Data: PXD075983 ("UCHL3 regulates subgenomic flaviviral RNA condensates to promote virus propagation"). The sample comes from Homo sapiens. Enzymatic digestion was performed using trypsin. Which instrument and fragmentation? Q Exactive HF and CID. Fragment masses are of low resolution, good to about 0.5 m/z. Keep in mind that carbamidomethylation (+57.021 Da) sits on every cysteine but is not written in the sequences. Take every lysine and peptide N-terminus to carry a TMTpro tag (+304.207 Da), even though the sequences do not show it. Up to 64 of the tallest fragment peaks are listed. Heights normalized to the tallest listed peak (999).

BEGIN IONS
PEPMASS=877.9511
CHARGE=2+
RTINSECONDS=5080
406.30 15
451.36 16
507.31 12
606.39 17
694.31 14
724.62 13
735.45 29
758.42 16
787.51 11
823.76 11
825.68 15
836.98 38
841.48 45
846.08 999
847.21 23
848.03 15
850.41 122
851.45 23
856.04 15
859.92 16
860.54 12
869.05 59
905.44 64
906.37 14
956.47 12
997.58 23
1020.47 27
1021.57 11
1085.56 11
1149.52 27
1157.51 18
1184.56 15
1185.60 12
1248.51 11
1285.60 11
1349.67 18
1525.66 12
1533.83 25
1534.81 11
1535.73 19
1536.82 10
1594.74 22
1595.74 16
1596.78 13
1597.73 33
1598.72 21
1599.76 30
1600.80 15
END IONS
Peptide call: TTVEDFCM(ox)K, 99%
PTMs: oxidation on M8
Molecular formula: C63[13C]14H125N13[15N]4O24S2
Calculated mass: 1753.8876 Da
Share of listed intensity explained: 22%
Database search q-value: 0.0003
Protein's organism: Homo sapiens
Neutral mass: 1753.888 Da
Explained peaks: 451.36 y1 | 735.45 b4 | 758.42 y3 | 850.41 b5 | 851.45 b5 13C | 869.05 precursor-H2O²⁺ | 905.44 y4 | 906.37 y4 13C | 997.58 b6 | 1020.47 y5 | 1021.57 y5 13C | 1149.52 y6 | 1157.51 b7